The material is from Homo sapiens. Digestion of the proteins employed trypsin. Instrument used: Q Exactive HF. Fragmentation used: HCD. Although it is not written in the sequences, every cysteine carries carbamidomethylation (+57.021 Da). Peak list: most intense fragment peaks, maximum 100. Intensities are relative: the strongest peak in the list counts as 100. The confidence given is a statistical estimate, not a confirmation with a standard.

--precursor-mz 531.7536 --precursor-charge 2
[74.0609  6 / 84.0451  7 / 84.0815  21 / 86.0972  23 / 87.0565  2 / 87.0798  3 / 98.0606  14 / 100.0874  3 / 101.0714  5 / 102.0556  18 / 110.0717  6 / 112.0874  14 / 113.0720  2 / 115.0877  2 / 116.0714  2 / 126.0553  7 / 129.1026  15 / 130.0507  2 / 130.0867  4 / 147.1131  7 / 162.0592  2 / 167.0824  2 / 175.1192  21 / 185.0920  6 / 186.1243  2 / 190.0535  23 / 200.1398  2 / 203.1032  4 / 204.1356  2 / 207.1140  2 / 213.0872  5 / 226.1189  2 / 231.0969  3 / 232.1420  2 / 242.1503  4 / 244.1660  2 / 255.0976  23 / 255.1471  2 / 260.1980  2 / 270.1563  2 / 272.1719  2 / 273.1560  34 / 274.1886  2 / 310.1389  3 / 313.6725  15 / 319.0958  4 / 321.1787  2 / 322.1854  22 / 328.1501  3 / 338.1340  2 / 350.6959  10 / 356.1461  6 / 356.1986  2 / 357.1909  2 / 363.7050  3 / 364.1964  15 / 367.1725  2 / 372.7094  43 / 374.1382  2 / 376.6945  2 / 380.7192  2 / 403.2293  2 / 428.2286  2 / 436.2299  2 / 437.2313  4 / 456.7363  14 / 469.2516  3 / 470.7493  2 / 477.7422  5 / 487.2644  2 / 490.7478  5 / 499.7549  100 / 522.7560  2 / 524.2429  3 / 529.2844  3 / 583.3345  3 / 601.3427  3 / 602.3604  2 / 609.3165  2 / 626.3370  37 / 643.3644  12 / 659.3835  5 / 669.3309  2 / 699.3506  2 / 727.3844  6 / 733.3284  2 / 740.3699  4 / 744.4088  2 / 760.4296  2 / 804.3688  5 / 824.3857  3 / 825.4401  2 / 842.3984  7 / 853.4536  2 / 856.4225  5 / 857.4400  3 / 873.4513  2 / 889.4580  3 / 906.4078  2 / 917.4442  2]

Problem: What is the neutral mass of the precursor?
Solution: By the relation M = (m/z − 1.00728) × 2, M is 1061.493 Da.

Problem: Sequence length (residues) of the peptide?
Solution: It has 8 residues.

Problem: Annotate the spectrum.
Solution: 175.1192 = y1 +R, 643.3644 = y5, 322.1854 = y5^2, 744.4088 = y6 +T, 372.7094 = y6^2, 873.4513 = y7 +E, 437.2313 = y7^2, 190.0535 = b1 +[Acetyl]-M[Oxidation], 319.0958 = b2 +E, 529.2844 = y4-17, 626.3370 = y5-17, 313.6725 = y5-17^2, 727.3844 = y6-17, 363.7050 = y6-18^2, 364.1964 = y6-17^2, 856.4225 = y7-17, 428.2286 = y7-18^2, 255.0976 = b2-64, 356.1461 = b3-64, 824.3857 = b7-64, 162.0592 = a1, 499.7549 = parent-64^2, 310.1389 = int ETP-18, 328.1501 = int ETP, 469.2516 = int PSQR, 74.0609 = T immonium, 84.0451 = E-18 immonium, 101.0714 = Q immonium, 102.0556 = E immonium, 112.0874 = R-17 immonium

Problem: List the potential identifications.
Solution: [Acetyl]-M[Oxidation]ETPSQRR (prob. 0.98)

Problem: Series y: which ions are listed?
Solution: y1, y5, y6 and y7.

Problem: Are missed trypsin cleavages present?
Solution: Cleavage did not occur after R7; the total is 1.

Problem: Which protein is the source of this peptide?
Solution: Prelamin-A/C (LMNA, P02545), residues 1 to 8.

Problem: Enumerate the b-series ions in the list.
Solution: b1 and b2.